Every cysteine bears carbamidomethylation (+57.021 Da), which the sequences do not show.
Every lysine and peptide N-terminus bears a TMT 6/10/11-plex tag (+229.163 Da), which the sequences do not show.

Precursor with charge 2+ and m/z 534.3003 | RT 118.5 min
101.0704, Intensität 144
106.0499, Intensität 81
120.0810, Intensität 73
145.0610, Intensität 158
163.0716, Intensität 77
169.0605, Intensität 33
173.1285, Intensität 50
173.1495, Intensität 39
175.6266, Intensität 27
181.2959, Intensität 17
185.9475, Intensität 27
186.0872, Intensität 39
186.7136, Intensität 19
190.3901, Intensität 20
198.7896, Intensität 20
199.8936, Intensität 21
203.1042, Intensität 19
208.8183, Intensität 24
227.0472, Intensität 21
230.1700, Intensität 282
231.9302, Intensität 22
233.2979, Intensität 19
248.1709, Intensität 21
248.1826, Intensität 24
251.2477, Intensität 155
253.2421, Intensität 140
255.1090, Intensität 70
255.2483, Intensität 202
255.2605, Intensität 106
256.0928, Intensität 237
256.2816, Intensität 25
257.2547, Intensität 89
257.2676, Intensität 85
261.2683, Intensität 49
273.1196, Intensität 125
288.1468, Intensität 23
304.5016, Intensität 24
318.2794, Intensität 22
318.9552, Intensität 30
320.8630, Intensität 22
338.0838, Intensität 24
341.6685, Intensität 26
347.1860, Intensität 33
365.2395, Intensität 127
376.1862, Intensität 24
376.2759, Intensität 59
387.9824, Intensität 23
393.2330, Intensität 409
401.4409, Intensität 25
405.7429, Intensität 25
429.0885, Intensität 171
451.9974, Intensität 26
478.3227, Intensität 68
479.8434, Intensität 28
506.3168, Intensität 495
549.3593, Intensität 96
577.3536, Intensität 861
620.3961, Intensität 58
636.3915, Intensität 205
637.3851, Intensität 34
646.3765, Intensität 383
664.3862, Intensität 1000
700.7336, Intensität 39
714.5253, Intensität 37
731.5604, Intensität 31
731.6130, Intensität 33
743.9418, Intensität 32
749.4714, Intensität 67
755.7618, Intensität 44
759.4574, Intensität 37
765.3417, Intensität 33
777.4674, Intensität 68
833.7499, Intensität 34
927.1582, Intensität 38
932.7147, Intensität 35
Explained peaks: 101.0704 (imm(Q)), 106.0499 (y1+), 145.0610 (y2-H2O+), 163.0716 (y2+), 186.0872 (int. QG), 230.1700 (intact tag), 273.1196 (y3-H2O+), 365.2395 (a1+), 393.2330 (b1+), 478.3227 (a2+), 506.3168 (b2+), 549.3593 (a3+), 577.3536 (b3+), 636.3915 (a4+), 646.3765 (b4-H2O+), 664.3862 (b4+), 749.4714 (a5+), 759.4574 (b5-H2O+), 777.4674 (b5+)
Matches:
* YLASLQGS - 99%
PTMs: only the fixed ones | Elemental formula: C45[13C]4H79N10[15N]O15 | Error: -0.1 ppm | Intensity explained: 64% | Bond coverage: 7 of 7 | Protein: Acireductone dioxygenase (ADI1, A0A3Q2DVN2) | Position in protein: 172-179 | Species: Cyprinodon variegatus | Measured neutral mass: 1066.586 Da | Residues whose order the peaks leave open: none

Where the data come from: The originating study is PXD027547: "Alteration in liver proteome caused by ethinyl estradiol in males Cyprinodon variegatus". The sample analysed here came from Cyprinodon variegatus. Liver proteins extracted in urea/thiourea/CHAPS by sonication, acetone precipitated, trypsin digested, TMT10-plex labelled, pooled, high-pH reversed-phase fractionated into 8 fractions; nanoLC (EASY-nLC) ESI-MS/MS on LTQ Orbitrap Elite. Sample conditions: run type: fraction series; material: liver; sex: male; TMT mix: 5 ethinyl estradiol 100 ng/L pools and 5 solvent control (DMSO) pools; time: 7 days exposure. For digestion, trypsin was used. Note that the instrument was LTQ Orbitrap Elite.